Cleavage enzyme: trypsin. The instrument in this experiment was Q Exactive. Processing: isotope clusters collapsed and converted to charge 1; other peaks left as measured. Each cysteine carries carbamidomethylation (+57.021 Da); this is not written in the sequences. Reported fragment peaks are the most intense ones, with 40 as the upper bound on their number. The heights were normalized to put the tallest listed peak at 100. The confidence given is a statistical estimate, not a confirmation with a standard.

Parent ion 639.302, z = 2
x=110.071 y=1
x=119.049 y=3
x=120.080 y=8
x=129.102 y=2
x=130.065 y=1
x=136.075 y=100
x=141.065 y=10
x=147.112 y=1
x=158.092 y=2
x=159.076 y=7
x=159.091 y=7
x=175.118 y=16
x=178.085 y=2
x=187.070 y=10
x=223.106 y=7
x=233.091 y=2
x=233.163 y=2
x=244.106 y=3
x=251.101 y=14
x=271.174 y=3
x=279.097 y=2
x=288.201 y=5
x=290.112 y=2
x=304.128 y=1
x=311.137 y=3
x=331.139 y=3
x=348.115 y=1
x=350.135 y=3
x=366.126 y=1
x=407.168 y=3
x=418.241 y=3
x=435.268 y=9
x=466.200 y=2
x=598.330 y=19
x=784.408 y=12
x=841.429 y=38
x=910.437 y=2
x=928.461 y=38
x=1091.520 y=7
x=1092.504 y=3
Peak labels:
136.075  Y immonium
928.461  y(7)
841.429  y(6)
598.330  y(4)
175.118  y(1)
251.101  internal YS
784.408  y(5)
187.070  b(2)
435.268  y(3)
120.080  F immonium
159.076  a(2)
159.091  W immonium
223.106  internal YS-CO
1091.520  y(8)
288.201  y(2)
244.106  internal GW
331.139  internal SGW
350.135  b(3)
271.174  y(2)-NH3
311.137  internal YF
418.241  y(3)-NH3
407.168  internal GWY
233.091  internal YS-H2O
158.092  y(1)-NH3
279.097  internal DY
366.126  internal DYS
348.115  internal DYS-H2O
Suggested sequence: ADYSGWYFLR
Reliability: firm
Modified residues: none
Chemical formula: C62H80N14O16
Explained intensity: 91%
Backbone bonds with an ion: 8 of 9